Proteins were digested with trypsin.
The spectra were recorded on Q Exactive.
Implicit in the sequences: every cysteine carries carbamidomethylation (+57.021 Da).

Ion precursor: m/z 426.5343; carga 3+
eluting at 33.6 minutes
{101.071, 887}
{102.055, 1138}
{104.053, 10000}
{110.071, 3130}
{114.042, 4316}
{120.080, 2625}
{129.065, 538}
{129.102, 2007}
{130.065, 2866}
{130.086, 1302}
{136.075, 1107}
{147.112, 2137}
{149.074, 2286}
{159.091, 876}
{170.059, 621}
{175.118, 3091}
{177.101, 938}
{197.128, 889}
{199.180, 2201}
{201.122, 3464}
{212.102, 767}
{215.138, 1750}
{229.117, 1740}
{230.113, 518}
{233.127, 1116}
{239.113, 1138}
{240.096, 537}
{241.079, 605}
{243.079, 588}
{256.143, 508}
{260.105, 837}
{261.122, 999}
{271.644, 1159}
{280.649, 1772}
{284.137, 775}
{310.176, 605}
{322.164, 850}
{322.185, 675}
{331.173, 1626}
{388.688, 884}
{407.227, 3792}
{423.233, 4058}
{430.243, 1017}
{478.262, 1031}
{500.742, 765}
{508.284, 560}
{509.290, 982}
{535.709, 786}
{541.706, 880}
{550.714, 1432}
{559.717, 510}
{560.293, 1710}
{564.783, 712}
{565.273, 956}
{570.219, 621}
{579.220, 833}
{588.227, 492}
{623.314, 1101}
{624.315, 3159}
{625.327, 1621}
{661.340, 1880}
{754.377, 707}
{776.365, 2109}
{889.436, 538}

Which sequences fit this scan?
#1 MQELDTHTFR - 0.99

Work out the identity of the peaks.
imm. Q = 101.071 | imm. E = 102.055 | imm. M = 104.053 | imm. H = 110.071 | imm. F = 120.080 | y1 = 175.118 | int. LD-CO = 201.122 | int. LD = 229.117 | int. TH = 239.113 | b2-NH3 = 243.079 | b2 = 260.105 | y4-H2O²⁺ = 271.644 | y4²⁺ = 280.649 | y5-H2O²⁺ = 322.164 | y2 = 322.185 | y5²⁺ = 331.173 | y6²⁺ = 388.688 | y3 = 423.233 | y8-H2O²⁺ = 500.742 | y4 = 560.293 | y5 = 661.340 | y6 = 776.365